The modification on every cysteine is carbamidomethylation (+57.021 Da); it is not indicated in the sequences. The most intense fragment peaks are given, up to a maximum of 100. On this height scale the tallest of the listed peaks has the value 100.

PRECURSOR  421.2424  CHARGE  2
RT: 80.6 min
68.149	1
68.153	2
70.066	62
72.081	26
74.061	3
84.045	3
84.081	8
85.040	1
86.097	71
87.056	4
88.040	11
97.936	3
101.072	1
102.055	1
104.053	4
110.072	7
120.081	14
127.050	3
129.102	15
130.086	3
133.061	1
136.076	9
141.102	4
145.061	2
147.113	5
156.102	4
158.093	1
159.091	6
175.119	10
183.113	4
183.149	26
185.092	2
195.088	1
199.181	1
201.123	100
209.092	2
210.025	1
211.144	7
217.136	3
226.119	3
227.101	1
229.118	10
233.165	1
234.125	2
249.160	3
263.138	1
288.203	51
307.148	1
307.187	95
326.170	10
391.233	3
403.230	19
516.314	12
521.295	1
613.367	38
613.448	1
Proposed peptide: DIPIDLR, very likely, 95%
PTMs: none
Molecular formula: C37H64N10O12
Monoisotopic mass: 840.4705 Da
Precursor mass error: -0.3 ppm
Share of listed intensity explained: 76%
Bond coverage: 5 of 6
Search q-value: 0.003
Protein's organism: Nematostella vectensis
Neutral mass: 840.470 Da
Stretches of unproven order: D1-I2
Peak labels:
mz,ion
70.07,Imm-P
86.10,Imm-L/I
88.04,a1
158.09,y1-NH3
175.12,y1
183.15,IP-CO internal
201.12,a2
211.14,IP internal
229.12,b2
288.20,y2
307.19,y5++
326.17,b3
403.23,y3
516.31,y4
613.37,y5

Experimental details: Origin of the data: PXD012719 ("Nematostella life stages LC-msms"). The sample was sourced from Nematostella vectensis. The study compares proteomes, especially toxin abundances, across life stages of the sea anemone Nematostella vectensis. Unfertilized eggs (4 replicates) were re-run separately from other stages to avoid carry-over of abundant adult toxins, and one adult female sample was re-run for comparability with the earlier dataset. The proteins had been digested by trypsin. Instrument: Q Exactive, HCD.